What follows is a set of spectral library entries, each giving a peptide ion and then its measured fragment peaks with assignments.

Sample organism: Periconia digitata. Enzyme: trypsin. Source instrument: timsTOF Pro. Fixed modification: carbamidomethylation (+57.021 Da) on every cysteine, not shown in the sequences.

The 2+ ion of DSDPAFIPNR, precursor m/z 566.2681
275.762;4
300.077;3 <b3-18>
316.143;4
318.090;4 <b3>
345.139;3
369.183;7 <y3-17>
386.210;32 <y3>
399.224;3
401.250;3
402.158;4
410.129;3
440.186;4
445.238;6
448.208;3
454.227;5
465.223;7
476.667;4
499.295;17 <y4>
500.213;2
534.222;5
544.753;3
548.209;5
554.767;4
557.238;11
617.260;2
625.306;3
628.308;3
630.366;7
633.244;11 <b6>
643.357;5
646.363;57 <y5>
651.324;3
659.345;3
662.340;10
689.370;3
696.305;3
701.401;5
717.399;55 <y6>
728.362;5
732.358;4
746.335;8 <b7>
746.636;3
755.278;3
772.440;3
775.420;5
797.425;7 <y7-17>
804.391;3
814.450;100 <y7>
831.308;3
842.334;4
878.414;7
903.406;5
917.484;2
918.421;4
929.477;7 <y8>
935.323;2
941.373;6
945.446;3
971.342;18
974.503;3
976.504;3
991.511;6
1026.467;5
1039.198;4
Estimated probability: 99%

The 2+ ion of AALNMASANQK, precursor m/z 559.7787
228.131;2 <internal LN>
266.148;2
325.183;2
342.190;2
353.177;2 <b4-17>
355.152;2
359.172;2 <internal LNM>
370.205;2 <b4>
371.205;4
385.187;3
389.208;5 <y3>
425.238;3
442.170;2
456.224;2
457.222;5
460.245;14 <y4>
472.231;3
473.246;2
479.748;2 <y9-18^2+>
481.234;2
501.245;7 <b5>
513.304;2
527.268;2
530.252;4 <y5-17>
547.277;41 <y5>
551.266;2 <precursor-17^2+>
569.251;2
597.354;2
601.296;6 <y6-17>
618.317;84 <y6>
641.303;2 <b7-18>
689.295;2
702.318;2
713.342;2
717.297;3
732.336;3 <y7-17>
749.357;75 <y7>
759.351;3
775.359;2
782.349;2
803.323;3
807.351;3
827.369;2 <b9-17>
829.351;4
832.361;2
845.392;3 <y8-18>
846.377;18 <y8-17>
859.406;2
863.397;100 <y8>
874.372;8
921.413;2
935.415;2
942.442;2
959.453;11 <y9-17>
976.485;35 <y9>
987.447;8
1030.484;3 <y10-17>
1031.501;2
1047.542;7
1057.492;7
1058.482;2
1083.494;4
1102.538;5
1199.597;3
Estimated probability: 99%

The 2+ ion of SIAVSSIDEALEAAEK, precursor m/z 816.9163
256.162;1
272.157;13 <b3>
341.179;1
343.231;3 <a4>
371.224;14 <b4>
413.234;3
418.226;5 <y4>
428.209;2
440.249;5 <b5-18>
454.262;2
458.259;10 <b5>
491.257;2
502.244;1
509.269;6
517.291;1 <a6>
527.275;9 <b6-18>
541.297;1
545.284;3 <b6>
547.268;9 <y5>
622.350;4
630.361;3
640.360;16 <b7-18>
658.364;5 <b7>
660.350;13 <y6>
672.333;1 <y13-18^2+>
678.363;2
693.366;2
695.362;2
702.322;2
707.852;2 <y14-18^2+>
708.348;3 <y14-17^2+>
731.388;11 <y7>
755.363;2
773.397;5 <b8>
790.418;3
845.412;2
860.430;15 <y8>
884.428;2 <b9-18>
902.438;3 <b9>
917.460;2
955.470;4 <b10-18>
973.478;3 <b10>
975.455;50 <y9>
1005.522;1
1069.542;2
1075.553;3
1086.558;3 <b11>
1088.545;22 <y10>
1157.567;2 <y11-18>
1175.573;35 <y11>
1192.580;1
1197.590;2 <b12-18>
1215.594;3 <b12>
1226.576;2
1244.596;3 <y12-18>
1262.602;61 <y12>
1286.622;4 <b13>
1325.660;1
1361.673;30 <y13>
1432.704;38 <y14>
1596.808;7
1614.808;16
1630.869;4
1632.822;100 <precursor>
Estimated probability: 99%